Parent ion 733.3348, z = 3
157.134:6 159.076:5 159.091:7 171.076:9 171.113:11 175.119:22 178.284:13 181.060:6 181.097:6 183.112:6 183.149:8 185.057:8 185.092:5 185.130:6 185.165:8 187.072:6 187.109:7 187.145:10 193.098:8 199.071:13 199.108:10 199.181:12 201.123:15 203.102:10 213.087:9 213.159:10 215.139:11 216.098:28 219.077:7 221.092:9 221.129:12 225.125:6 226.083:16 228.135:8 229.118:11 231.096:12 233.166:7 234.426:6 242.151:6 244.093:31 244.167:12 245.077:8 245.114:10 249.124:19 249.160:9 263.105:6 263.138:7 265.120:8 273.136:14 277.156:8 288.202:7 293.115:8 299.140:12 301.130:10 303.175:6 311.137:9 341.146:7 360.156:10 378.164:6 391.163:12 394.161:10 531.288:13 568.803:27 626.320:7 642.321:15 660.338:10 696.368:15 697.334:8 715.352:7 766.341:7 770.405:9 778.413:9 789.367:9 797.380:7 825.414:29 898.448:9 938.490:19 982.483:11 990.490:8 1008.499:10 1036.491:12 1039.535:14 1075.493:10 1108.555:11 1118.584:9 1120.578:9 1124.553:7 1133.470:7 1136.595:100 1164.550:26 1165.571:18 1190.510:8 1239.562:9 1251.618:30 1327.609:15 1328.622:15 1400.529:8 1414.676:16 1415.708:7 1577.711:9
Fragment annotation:
mz,ion
696.368,y5
825.414,y6 +E
938.490,y7 +L
1039.535,y8 +T
1136.595,y9 +P
568.803,y9^2
1251.618,y10 +D
626.320,y10^2
1414.676,y11 +Y
789.367,y12^2 +Y
244.093,b2 +NE
391.163,b3 +F
225.125,y3-NH3^2
1118.584,y9-H2O
226.083,b2-H2O
216.098,a2
360.156,internal EFT-H2O
378.164,internal EFT
394.161,internal TEY
Ranked matches:
  NEFTEYYDPTLEETYRK (99%)
Mods: none; Molecular formula: C99H140N22O35; Calculated mass: 2196.9851 Da; Mass error: -1.2 ppm; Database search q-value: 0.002; Precursor neutral mass: 2196.983 Da; Residues whose order the peaks leave open: N1-E2, T4-E5, E13-K17

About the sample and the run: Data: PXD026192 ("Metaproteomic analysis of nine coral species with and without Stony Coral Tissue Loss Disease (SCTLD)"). The peptides result from digestion with trypsin. MS used: Orbitrap Fusion Lumos.